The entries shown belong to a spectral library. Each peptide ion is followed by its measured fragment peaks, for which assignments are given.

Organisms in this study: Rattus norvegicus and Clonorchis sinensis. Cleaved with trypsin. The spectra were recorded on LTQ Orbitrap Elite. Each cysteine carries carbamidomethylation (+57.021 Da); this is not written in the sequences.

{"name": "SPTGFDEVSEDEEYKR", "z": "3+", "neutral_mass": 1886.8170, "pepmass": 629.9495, "mz": [102.0548, 110.0713, 120.0808, 129.1023, 130.0862, 133.0431, 136.0758, 147.1128, 157.0972, 159.0779, 159.0929, 171.1126, 175.1190, 177.1022, 183.1504, 185.0921, 189.0862, 199.1077, 205.0971, 209.1036, 217.0822, 232.1116, 245.0768, 247.1444, 260.1073, 263.1024, 264.1711, 268.1296, 286.1389, 286.1895, 292.1662, 298.0967, 303.2144, 320.1240, 324.1437, 325.1522, 327.6461, 341.6442, 353.6790, 363.2368, 392.1446, 397.1642, 421.1695, 444.2186, 444.4679, 444.5879, 449.2545, 450.7253, 466.2770, 496.2332, 518.2269, 595.3192, 609.2823, 682.2769, 706.3503, 724.3624, 769.2995, 781.3439, 839.3900, 880.4169, 968.4339, 1037.4591, 1055.4636, 1154.5321], "intensity": [7, 19, 17, 25, 4, 4, 19, 7, 21, 3, 10, 8, 20, 6, 3, 15, 4, 7, 6, 5, 8, 5, 15, 7, 4, 5, 6, 4, 5, 3, 6, 7, 4, 9, 6, 3, 3, 3, 4, 5, 4, 5, 5, 5, 100, 16, 3, 3, 8, 5, 3, 10, 4, 4, 3, 12, 4, 4, 13, 3, 8, 3, 26, 5], "ion": ["Imm-E", "", "Imm-F", "", "", "", "Imm-Y", "", "a2", "", "", "", "y1", "", "", "b2", "", "", "", "", "", "", "", "", "", "", "", "b3-H2O", "b3", "y2-NH3", "", "", "y2", "internal-GFD", "", "b4-H2O", "", "", "y5-H2O++", "", "internal-FDE", "", "internal-TGFD", "", "", "", "y3-NH3", "", "y3", "", "internal-PTGFD", "y4", "", "", "y5-H2O", "y5", "", "", "y6", "", "y7", "y8-H2O", "y8", "y9"]}
Est. probability: 0.99

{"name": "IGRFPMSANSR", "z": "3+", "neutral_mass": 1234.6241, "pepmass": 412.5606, "mz": [110.0712, 112.0865, 115.0871, 120.0807, 129.1022, 130.0654, 130.0862, 131.0821, 136.0757, 147.1127, 158.0921, 159.0772, 159.0907, 166.0619, 169.1341, 172.0723, 175.1188, 183.1497, 186.1270, 195.0888, 197.1032, 197.1294, 201.1070, 202.0840, 204.1353, 209.1037, 212.6371, 213.0880, 214.1301, 217.1344, 223.6476, 225.0978, 231.1253, 237.6457, 245.1242, 258.1458, 262.1525, 272.1736, 273.1201, 276.1546, 286.1731, 288.2041, 301.1297, 313.6911, 327.2142, 333.2021, 359.1707, 361.1973, 376.1941, 388.1607, 423.2233, 428.2524, 430.2569, 444.5584, 446.2858, 447.2328, 474.2820, 534.2630, 561.2979, 561.7750, 594.2921, 665.3033, 674.3809, 762.3526], "intensity": [100, 17, 12, 80, 84, 11, 21, 13, 85, 25, 25, 14, 18, 12, 9, 9, 61, 12, 11, 10, 24, 10, 9, 10, 12, 9, 22, 9, 18, 13, 25, 15, 16, 12, 28, 25, 14, 55, 9, 9, 14, 12, 11, 20, 49, 22, 13, 22, 23, 10, 11, 14, 21, 44, 43, 27, 40, 79, 10, 20, 14, 18, 12, 18], "ion": ["", "Imm-R-NH3", "", "Imm-F", "", "", "", "", "", "", "y1-NH3", "", "", "", "", "", "y1", "", "", "", "", "", "", "", "", "", "", "", "", "", "", "", "", "b4++", "y2-NH3", "", "y2", "", "internal-SAN", "", "b5++", "", "", "", "b3", "", "y3-NH3", "internal-GRF", "y3", "", "", "", "", "", "a4", "y4", "b4", "y5", "", "y10++", "", "y6", "", "y7"]}
Est. probability: 0.90

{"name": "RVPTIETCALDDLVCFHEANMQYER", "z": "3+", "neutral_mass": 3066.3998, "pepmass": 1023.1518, "mz": [110.0719, 120.0815, 129.1031, 133.0437, 136.0764, 158.0932, 169.0632, 175.1200, 183.1497, 186.0891, 187.0737, 201.1262, 211.1586, 213.0900, 215.1157, 226.1202, 228.1827, 239.1169, 256.1794, 257.1426, 258.1452, 267.1100, 285.1366, 304.1658, 344.1461, 348.7100, 399.2344, 415.1878, 424.7383, 450.2033, 454.2847, 469.2661, 486.2939, 567.3651, 575.2199, 589.2590, 595.2890, 696.4092, 726.3262, 797.4584, 840.3688, 866.4877, 882.5040, 909.5074, 910.5034, 911.4065, 957.4848, 995.5895, 1000.5378, 1001.5225, 1028.5273, 1040.4543, 1177.5156, 1256.6277, 1324.5754, 1354.6656, 1371.6667, 1484.5903, 1555.8226, 1583.7146, 1584.6903, 1715.8307, 1862.9240, 1863.9578], "intensity": [85, 31, 22, 33, 20, 20, 12, 56, 17, 25, 12, 14, 24, 11, 21, 17, 18, 18, 23, 12, 15, 18, 17, 11, 15, 11, 11, 12, 22, 10, 13, 11, 20, 29, 13, 15, 14, 42, 19, 26, 21, 14, 25, 10, 23, 55, 18, 52, 23, 11, 45, 78, 44, 30, 27, 17, 100, 44, 13, 12, 11, 10, 12, 15], "ion": ["Imm-H", "Imm-F", "", "Imm-C(cam)", "Imm-Y", "y1-NH3", "", "y1", "", "internal-AN", "", "", "", "", "", "", "a2", "internal-HE-CO", "b2", "internal-FH-CO", "", "internal-HE", "internal-FH", "y2", "internal-LDD", "b6++", "b7++", "internal-ALDD", "", "y3-NH3", "b4", "", "", "b5", "", "y9++", "y4", "b6", "y5", "b7", "y6", "", "", "", "", "y7", "b8", "", "a9", "", "b9", "y8", "y9", "b11", "y10", "b12-NH3", "b12", "y11", "", "y12", "", "", "", ""]}
Est. probability: 0.99

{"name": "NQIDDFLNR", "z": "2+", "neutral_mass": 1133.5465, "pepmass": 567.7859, "mz": [101.0720, 115.0506, 120.0815, 129.0665, 132.0775, 136.0772, 158.0941, 164.0362, 167.0464, 175.1200, 181.0625, 184.0735, 196.1463, 197.1302, 198.0898, 203.0858, 209.0568, 214.1575, 215.1163, 226.0838, 230.1139, 231.0631, 233.1674, 235.1102, 243.1103, 252.1367, 255.1113, 261.1618, 263.1042, 272.1369, 277.1211, 280.1320, 289.1636, 293.1649, 294.1472, 332.1272, 339.1700, 344.1459, 368.1985, 378.1318, 385.2235, 402.2499, 453.7473, 463.2216, 491.2190, 532.2910, 549.3183, 664.3448, 761.3585, 762.3492, 779.3733, 789.3562, 892.4607, 1030.5006], "intensity": [4, 16, 54, 5, 100, 7, 9, 5, 9, 52, 18, 16, 10, 19, 6, 7, 40, 8, 7, 49, 6, 11, 11, 12, 59, 10, 11, 8, 11, 41, 11, 11, 26, 14, 17, 7, 6, 18, 9, 26, 12, 29, 5, 9, 9, 13, 94, 61, 7, 9, 83, 9, 48, 8], "ion": ["Imm-Q", "", "Imm-F", "", "", "", "y1-NH3", "", "", "y1", "", "", "", "", "", "", "", "", "a2", "b2-NH3", "", "internal-DD", "internal-FL-CO", "internal-DF-CO", "b2", "", "", "internal-FL", "internal-DF", "y2-NH3", "", "", "y2", "", "", "", "b3-NH3", "internal-IDD", "", "internal-DDF", "y3-NH3", "y3", "", "", "internal-IDDF", "y4-NH3", "y4", "y5", "y6-H2O", "y6-NH3", "y6", "", "y7", ""]}
Est. probability: 0.99